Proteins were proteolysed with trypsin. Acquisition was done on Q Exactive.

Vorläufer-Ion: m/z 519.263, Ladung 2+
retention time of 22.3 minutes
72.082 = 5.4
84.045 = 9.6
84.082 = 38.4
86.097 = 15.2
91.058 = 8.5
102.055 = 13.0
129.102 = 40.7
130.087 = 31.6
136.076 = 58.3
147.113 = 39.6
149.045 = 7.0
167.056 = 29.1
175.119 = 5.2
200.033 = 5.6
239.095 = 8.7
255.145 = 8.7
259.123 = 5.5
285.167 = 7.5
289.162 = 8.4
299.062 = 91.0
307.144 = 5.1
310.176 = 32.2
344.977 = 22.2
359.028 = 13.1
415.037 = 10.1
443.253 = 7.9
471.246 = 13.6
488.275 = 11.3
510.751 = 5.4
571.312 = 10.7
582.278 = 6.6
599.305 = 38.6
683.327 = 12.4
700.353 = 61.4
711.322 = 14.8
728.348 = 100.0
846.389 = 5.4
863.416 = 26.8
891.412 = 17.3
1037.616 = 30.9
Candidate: RQWQEYK, high, 99%
Mods: none; Monoisotopic mass: 1036.5090 Da; Backbone bonds with an ion: 5 of 6; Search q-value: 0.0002; Measured neutral mass: 1036.511 Da
Fragment ions: b5 = 728.348 | a5 = 700.353 | Y immonium = 136.076 | y1-H2O = 129.102 | y1 = 147.113 | b4 = 599.305 | K-NH3 immonium = 84.082 | y2 = 310.176 | y1-NH3 = 130.087 | a6 = 863.416 | b6 = 891.412 | b5-NH3 = 711.322 | b3 = 471.246 | E immonium = 102.055 | a4 = 571.312 | E-H2O immonium = 84.045 | a3 = 443.253 | b2 = 285.167 | b4-NH3 = 582.278 | prec-NH3²⁺ = 510.751